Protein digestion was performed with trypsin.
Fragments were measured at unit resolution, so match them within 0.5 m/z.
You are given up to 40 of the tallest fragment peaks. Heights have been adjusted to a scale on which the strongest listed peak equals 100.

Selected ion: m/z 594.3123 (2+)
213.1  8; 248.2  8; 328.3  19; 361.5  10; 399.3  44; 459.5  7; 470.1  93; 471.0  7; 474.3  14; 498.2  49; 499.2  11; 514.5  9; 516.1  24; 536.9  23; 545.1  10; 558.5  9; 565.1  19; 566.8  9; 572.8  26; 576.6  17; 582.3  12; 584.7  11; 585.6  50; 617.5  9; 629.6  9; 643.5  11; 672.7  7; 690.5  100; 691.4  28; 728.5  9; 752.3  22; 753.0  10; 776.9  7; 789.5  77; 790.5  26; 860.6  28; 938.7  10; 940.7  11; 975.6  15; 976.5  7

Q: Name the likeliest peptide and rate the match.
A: {"DPDAVTDILTK": "high"}

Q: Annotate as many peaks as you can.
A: 213.1: b2, 248.2: y2, 328.3: b3, 361.5: y3, 399.3: b4, 474.3: y4, 498.2: b5, 499.2: b5 13C, 536.9: y10++, 585.6: parent-H2O++, 672.7: y6-H2O, 690.5: y6, 691.4: y6 13C, 789.5: y7, 790.5: y7 13C, 860.6: y8, 940.7: b9, 975.6: y9, 976.5: y9 13C

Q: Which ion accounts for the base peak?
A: m/z 690.5 corresponds to y6, i.e. the last 6 residues (TDILTK), charge 1+.

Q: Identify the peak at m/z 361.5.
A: Peak at m/z 361.5, assigned y3: the last 3 residues (LTK), charge 1+.